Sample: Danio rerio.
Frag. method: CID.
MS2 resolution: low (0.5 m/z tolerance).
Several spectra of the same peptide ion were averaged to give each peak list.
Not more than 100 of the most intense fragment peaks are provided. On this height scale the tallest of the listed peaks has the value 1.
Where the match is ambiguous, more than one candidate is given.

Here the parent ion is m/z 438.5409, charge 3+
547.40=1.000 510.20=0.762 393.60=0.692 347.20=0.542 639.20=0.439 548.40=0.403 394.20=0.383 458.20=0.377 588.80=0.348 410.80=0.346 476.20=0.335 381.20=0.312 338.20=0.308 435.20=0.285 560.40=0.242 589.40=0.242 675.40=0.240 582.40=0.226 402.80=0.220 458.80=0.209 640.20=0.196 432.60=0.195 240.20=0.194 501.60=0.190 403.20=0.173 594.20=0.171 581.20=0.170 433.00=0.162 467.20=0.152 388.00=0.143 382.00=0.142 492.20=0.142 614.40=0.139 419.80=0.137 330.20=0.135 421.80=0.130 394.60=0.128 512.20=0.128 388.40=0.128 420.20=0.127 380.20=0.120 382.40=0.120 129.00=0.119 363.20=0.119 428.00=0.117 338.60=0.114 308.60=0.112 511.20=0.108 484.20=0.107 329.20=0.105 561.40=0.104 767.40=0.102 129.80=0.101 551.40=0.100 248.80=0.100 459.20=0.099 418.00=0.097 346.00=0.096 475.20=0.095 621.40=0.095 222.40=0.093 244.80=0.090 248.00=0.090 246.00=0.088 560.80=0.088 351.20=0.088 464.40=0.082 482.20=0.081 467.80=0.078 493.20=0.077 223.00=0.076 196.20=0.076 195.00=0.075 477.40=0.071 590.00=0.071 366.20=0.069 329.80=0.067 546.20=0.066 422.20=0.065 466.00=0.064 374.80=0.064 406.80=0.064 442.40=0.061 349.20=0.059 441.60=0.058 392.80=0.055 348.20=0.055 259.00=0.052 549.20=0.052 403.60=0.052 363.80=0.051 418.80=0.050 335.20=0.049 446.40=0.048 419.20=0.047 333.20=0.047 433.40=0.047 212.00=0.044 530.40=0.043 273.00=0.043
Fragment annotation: 347.20 [y3 +TAR], 476.20 [y4 +E], 547.40 [y5 +A], 675.40 [y6 +K], 338.20 [y6++], 402.80 [y7++ +E], 467.20 [y8++ +E], 560.40 [y10++ +AD], 588.80 [y11++ +G], 195.00 [b2 +HG], 381.20 [b4 +AD], 510.20 [b5 +E], 639.20 [b6 +E], 767.40 [b7 +K], 419.80 [b8++ +A], 484.20 [b9++ +E], 330.20 [y3-NH3], 492.20 [b5-H2O], 410.80 [b8-H2O++], 329.20 [y3-H2O or y6-H2O++], 458.20 [y4-H2O or y8-H2O++], 477.40 [y4 iso1], 511.20 [b5 iso1], 548.40 [y5 iso1], 640.20 [b6 iso1]
Suggested sequence: HGADEEKAETAR (confidence 99%)
Mods: none; Formula: C52H84N18O22; Monoisotopic mass: 1312.6008 Da; Matched intensity: 46%; Order not shown by the fragments: A3-D4, T10-R12